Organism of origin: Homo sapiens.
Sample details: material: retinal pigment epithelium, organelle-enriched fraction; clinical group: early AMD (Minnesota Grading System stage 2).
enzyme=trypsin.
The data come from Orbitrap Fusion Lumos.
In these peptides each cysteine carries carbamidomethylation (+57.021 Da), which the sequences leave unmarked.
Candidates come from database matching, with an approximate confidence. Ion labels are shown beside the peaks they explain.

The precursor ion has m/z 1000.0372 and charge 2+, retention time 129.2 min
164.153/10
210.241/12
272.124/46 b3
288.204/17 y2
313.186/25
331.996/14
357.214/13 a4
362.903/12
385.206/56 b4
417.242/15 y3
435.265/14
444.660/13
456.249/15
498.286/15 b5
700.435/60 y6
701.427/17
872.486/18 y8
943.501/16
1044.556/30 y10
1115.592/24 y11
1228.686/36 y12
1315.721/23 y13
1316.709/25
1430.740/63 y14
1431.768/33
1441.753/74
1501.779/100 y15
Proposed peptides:
1. AAELIAN[Deamidated]SLATAGDGLIELR - 40%
2. other - 60%